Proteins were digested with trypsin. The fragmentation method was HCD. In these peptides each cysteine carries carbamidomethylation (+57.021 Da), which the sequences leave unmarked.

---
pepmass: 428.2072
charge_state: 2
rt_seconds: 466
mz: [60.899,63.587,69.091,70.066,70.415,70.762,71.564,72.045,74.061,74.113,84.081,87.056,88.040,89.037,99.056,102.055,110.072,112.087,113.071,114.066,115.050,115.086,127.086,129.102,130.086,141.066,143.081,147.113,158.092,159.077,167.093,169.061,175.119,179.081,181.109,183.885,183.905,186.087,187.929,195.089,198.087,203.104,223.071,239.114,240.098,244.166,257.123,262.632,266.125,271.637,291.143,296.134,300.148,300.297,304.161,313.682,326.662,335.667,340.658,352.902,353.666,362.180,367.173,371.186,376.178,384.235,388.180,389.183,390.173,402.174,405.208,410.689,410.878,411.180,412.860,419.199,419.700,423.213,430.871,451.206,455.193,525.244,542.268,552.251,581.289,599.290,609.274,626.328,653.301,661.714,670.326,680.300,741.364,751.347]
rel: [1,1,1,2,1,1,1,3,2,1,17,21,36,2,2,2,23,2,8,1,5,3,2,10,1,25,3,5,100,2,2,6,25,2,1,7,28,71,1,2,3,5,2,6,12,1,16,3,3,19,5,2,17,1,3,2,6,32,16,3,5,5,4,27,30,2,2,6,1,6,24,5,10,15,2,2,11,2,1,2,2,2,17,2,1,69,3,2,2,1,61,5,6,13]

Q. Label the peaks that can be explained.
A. 74.061 (imm(T)), 87.056 (a1), 102.055 (imm(E)), 110.072 (imm(H)), 112.087 (imm(R-NH3)), 115.086 (internal AA-CO), 143.081 (internal AA), 158.092 (a2), 167.093 (internal GH-CO), 169.061 (b2-NH3), 175.119 (y1), 186.087 (b2), 195.089 (internal GH), 239.114 (b3-H2O), 240.098 (b3-NH3), 257.123 (b3), 262.632 (y4-H2O 2+), 266.125 (internal AGH), 271.637 (y4 2+), 291.143 (y5-H2O 2+), 296.134 (b4-H2O), 300.148 (y5 2+), 304.161 (y2), 326.662 (y6-H2O 2+), 335.667 (y6 2+), 362.180 (y7-H2O 2+), 367.173 (internal AGHT), 371.186 (y7 2+), 388.180 (y3-NH3), 405.208 (y3), 419.199 (prec-H2O 2+), 423.213 (a5), 451.206 (b5), 525.244 (y4-NH3), 542.268 (y4), 552.251 (b6), 599.290 (y5), 653.301 (y6-NH3), 670.326 (y6), 741.364 (y7)

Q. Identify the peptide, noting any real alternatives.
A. NAAGHTER 99%

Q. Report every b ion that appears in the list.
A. b2, b3, b5 and b6.

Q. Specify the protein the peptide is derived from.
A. Matrix-remodeling-associated protein 5 (MXRA5, Q9NR99), residues 2620 to 2627.

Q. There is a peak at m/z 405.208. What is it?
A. The annotation at m/z 405.208 is y3, which stands for the last 3 residues (TER), charge 1+.

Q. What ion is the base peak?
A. The identity of the m/z 158.092 peak is a2: the first 2 residues (NA), charge 1+, minus CO.